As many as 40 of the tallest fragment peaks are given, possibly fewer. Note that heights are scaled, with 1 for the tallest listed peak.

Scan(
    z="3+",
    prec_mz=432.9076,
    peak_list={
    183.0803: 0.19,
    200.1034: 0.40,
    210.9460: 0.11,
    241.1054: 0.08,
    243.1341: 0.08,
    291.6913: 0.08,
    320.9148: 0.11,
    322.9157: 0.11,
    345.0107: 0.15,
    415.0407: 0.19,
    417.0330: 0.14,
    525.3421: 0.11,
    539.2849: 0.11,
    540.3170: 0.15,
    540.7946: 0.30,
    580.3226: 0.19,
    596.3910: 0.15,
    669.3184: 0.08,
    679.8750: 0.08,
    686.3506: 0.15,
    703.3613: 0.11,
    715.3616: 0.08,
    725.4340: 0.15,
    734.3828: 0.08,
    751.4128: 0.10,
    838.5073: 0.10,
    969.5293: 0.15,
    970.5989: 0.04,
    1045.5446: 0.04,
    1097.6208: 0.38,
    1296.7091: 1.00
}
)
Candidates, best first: {"AQQMLEAHIKK": "confident"}
Monoisotopic mass: 1295.7020 Da; Precursor error: -0.8 ppm; Intensity explained: 48%; Cleavages seen: 4 of 10; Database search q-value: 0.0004; Order not shown by the fragments: A1-Q2, Q3-M4, A7-K11
Fragment annotation:
- b2, 200.1034
- y9-NH3^2, 540.7946
- y5, 596.3910
- y6, 725.4340
- y7, 838.5073
- y9, 1097.6208
- prec, 1296.7091

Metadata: The sample derives from Sus scrofa domesticus. The study compares the proteome of fresh and frozen-thawed boar spermatozoa taken from the cauda epididymis and from the ejaculate of the same boars, which differ in how well they survive freezing. Four sperm sources (fresh and frozen-thawed, epididymal and ejaculated) were quantified by SWATH with three technical replicates each. Sample conditions: material: spermatozoa. The sample was digested using trypsin. Mass spectrometer used: TripleTOF 5600.